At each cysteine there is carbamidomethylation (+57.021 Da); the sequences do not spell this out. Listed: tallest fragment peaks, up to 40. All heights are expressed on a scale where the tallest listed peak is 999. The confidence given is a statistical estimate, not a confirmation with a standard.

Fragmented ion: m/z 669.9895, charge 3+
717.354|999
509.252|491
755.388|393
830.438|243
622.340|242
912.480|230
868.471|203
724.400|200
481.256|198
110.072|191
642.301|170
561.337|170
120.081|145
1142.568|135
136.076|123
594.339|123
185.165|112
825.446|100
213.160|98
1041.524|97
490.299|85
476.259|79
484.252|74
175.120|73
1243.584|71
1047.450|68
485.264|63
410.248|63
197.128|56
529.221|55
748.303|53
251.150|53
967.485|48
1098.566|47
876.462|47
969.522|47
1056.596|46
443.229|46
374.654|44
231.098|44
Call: VLAYGFNPVDVEN(deam)GHYGR (confidence 0.35)
Precursor neutral mass: 2006.947 Da
Identified fragments: 110.07 [imm H] | 120.08 [imm F] | 136.08 [imm Y] | 175.12 [y_1+] | 185.17 [a_2+] | 213.16 [b_2+] | 1047.45 [y_9+] | 1243.58 [y_11+]

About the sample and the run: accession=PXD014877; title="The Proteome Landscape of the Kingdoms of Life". Experimental condition: organism: Gallus gallus; fraction: high-pH fraction 7. Enzyme: trypsin. Instrument and fragmentation method: Q Exactive, HCD.